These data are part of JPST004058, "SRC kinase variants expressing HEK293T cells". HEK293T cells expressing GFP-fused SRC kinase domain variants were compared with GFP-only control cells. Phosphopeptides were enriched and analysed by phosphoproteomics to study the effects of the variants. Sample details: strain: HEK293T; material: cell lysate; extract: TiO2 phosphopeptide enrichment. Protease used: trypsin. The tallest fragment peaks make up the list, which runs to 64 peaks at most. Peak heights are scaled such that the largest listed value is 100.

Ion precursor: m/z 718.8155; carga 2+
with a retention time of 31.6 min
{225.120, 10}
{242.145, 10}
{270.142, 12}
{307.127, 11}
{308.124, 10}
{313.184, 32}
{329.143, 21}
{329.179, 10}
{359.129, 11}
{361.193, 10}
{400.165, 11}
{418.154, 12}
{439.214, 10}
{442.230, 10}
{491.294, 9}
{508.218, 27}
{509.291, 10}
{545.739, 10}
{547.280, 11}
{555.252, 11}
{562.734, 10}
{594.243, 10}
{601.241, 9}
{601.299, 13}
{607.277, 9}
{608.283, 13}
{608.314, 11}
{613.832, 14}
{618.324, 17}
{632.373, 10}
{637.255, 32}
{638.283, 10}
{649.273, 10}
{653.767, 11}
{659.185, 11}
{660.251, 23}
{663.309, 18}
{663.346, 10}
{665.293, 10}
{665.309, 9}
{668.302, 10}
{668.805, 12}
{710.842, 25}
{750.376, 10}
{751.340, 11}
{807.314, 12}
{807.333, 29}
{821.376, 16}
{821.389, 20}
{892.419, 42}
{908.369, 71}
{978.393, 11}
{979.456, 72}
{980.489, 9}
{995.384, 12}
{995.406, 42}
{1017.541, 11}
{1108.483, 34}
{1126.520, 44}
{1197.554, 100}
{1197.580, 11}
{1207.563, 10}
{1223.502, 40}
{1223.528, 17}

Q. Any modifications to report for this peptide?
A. Yes, namely phosphorylation on Y8.

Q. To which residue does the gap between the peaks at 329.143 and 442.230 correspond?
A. The step is 113.087; leucine or isoleucine (L/I) has residue mass 113.084 and matches it.

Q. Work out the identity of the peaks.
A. 660.251: y4 | 807.314: y5 +F | 908.369: y6 +T | 995.406: y7 +S | 1108.483: y8 +L | 1223.502: y9 +D | 329.143: b3 +NVD | 442.230: b4 +L | 545.739: y8-H2O^2+

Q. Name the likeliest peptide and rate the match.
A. {"NVDLSTFY[Phospho]QNR": 0.99}